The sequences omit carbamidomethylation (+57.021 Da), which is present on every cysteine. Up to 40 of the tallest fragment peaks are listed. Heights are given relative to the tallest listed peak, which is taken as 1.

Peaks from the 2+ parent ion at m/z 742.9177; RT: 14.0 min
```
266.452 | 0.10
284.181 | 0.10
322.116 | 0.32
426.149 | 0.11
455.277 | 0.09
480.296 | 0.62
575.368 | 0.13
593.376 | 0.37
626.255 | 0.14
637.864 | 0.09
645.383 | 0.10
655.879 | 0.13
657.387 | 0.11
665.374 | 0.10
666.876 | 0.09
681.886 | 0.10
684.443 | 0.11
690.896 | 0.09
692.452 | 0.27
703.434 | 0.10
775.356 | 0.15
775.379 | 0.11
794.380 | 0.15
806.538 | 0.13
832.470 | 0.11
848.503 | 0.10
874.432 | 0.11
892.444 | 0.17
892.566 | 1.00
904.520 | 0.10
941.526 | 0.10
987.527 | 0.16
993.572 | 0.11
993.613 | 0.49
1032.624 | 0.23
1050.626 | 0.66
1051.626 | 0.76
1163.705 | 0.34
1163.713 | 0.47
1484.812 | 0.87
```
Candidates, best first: {"SSM(+15.99)LGTSLVLPVHK": 0.99}
Chemical formula: C65H113N17O20S; Precursor mass error: +9.4 ppm; Neutral mass: 1483.821 Da
Interpreted peaks: y8 892.566, p 1484.812, y10 M+1 1051.626, y10 1050.626, y4 480.296, y9 993.613, y11 1163.713, y5 593.376, y6 692.452, y10-18 1032.624, b9 892.444, b10-18 987.527, b8-18 775.356, y12^2 655.879, b9-18 874.432, b10-64 941.526

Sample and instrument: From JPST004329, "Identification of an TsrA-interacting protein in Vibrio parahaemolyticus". Sample conditions: organism: Vibrio parahaemolyticus; strain: RIMD2210633. Digest: trypsin.